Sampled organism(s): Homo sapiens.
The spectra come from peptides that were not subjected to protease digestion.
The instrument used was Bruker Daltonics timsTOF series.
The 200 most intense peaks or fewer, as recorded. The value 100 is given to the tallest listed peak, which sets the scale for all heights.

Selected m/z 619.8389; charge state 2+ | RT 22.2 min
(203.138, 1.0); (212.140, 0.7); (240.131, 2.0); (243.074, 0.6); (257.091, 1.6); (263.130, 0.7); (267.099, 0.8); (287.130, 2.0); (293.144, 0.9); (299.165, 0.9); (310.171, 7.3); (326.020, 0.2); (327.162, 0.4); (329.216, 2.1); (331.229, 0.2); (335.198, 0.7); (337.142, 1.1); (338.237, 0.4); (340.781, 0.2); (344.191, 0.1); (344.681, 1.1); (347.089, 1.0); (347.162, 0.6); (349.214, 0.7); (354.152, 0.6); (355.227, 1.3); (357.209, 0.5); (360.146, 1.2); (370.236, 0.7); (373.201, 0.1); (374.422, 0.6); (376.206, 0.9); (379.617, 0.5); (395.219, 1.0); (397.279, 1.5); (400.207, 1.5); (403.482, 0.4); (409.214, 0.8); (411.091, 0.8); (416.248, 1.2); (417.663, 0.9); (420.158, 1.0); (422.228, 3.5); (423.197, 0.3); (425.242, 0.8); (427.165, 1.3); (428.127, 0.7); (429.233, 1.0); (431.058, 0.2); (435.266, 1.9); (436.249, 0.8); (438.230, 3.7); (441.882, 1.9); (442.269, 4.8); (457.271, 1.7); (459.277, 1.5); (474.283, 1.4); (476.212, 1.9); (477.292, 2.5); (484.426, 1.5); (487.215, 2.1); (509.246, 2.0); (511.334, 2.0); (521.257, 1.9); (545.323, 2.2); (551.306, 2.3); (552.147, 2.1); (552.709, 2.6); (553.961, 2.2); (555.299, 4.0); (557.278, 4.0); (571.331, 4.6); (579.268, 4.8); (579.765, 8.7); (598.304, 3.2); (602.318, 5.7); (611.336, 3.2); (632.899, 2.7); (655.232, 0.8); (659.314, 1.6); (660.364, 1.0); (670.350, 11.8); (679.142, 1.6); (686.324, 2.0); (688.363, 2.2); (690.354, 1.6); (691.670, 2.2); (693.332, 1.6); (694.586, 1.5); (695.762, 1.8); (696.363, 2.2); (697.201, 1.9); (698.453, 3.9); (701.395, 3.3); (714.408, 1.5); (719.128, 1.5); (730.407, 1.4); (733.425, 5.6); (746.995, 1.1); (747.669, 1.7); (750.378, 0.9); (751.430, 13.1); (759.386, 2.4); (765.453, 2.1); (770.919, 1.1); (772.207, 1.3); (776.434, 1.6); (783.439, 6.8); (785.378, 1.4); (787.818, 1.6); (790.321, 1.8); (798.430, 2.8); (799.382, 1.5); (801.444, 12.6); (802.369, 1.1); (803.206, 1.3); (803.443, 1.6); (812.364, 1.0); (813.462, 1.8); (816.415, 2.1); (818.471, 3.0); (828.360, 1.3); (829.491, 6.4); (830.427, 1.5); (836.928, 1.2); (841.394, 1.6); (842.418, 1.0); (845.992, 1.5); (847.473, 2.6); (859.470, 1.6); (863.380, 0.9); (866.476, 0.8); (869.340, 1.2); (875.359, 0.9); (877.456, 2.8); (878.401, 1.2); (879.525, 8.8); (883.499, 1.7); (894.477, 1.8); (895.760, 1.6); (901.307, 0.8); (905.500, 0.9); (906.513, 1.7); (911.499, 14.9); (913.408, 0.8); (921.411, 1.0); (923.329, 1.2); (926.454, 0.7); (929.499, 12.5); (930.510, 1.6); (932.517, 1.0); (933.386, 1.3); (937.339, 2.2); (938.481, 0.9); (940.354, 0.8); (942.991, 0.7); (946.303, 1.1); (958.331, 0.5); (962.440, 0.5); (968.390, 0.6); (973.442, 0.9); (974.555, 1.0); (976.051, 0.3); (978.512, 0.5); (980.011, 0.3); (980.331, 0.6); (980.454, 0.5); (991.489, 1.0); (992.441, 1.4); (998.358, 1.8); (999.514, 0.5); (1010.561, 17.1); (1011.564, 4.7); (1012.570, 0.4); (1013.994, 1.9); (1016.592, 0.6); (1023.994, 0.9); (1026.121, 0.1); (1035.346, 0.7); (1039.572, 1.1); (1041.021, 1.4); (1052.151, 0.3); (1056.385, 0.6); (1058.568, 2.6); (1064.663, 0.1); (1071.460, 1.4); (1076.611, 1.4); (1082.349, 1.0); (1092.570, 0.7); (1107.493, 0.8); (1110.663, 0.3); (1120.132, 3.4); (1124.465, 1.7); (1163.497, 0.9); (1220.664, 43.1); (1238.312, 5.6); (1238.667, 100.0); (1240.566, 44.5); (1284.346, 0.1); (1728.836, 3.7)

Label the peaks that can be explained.
293.144 y2-NH3, 310.171 y2, 329.216 KSI internal, 344.681 b6++, 355.227 IIQ internal, 360.146 b3, 370.236 IQK internal, 438.230 y3, 551.306 y4, 557.278 b5-H2O, 611.336 parent-NH3++, 660.364 a6, 670.350 b6-H2O, 688.363 b6, 733.425 y6-H2O, 751.430 y6, 783.439 b7-H2O, 801.444 b7, 879.525 y7, 911.499 b8-H2O, 929.499 b8, 930.510 b8 isotope, 1010.561 y8, 1011.564 y8 isotope, 1012.570 y8 2nd isotope, 1039.572 b9-H2O, 1238.667 parent

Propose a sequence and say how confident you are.
EVMKSIIQKY (prob. 0.99)

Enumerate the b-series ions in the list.
b3, b6, b7 and b8.

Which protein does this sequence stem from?
D-ribitol-5-phosphate cytidylyltransferase (CRPPA, A4D126), residues 103 to 112.

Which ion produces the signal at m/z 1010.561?
Peak at m/z 1010.561, assigned y8: the last 8 residues (MKSIIQKY), charge 1+.